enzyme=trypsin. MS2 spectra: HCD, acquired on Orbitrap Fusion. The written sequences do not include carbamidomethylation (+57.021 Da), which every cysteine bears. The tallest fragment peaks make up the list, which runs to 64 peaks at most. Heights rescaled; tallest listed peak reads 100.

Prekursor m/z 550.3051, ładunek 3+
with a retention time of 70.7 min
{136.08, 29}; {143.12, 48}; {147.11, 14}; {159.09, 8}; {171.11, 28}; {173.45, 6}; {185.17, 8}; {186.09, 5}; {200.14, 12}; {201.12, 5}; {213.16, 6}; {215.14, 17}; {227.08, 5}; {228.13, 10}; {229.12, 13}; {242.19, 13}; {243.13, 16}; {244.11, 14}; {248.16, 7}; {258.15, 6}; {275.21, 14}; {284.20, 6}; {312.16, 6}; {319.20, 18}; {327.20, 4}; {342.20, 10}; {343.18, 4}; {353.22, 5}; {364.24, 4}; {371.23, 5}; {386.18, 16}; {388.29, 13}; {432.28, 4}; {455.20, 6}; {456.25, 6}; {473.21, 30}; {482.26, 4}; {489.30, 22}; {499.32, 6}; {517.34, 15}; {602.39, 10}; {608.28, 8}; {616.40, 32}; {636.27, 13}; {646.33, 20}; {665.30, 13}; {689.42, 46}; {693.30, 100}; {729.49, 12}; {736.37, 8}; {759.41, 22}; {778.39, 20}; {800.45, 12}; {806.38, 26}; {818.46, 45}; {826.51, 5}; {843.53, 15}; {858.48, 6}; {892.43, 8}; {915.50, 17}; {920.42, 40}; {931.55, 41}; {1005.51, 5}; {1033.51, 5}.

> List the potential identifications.
1) RNDSYGLNIVELKK (prob. 99%)

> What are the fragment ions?
y1+ +K at 147.11, y2+ +K at 275.21, y3+ +L at 388.29, y4+ +E at 517.34, y5+ +V at 616.40, y6+ +I at 729.49, y7+ +N at 843.53, b3+ +RND at 386.18, b4+ +S at 473.21, b5+ +Y at 636.27, b6+ +G at 693.30, b7+ +L at 806.38, b8+ +N at 920.42, b9+ +I at 1033.51, y4-H2O+ at 499.32, y7-NH3+ at 826.51, b4-H2O+ at 455.20, a5+ at 608.28, a6+ at 665.30, a7+ at 778.39, a8+ at 892.43, a9+ at 1005.51, internal NIV at 327.20, internal IVE at 342.20, internal ELK-H2O at 353.22, internal ELK at 371.23, internal NIVE at 456.25, Imm-Y at 136.08

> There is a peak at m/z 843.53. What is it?
The ion observed at m/z 843.53 is y7+. It represents the last 7 residues (NIVELKK), charge 1+.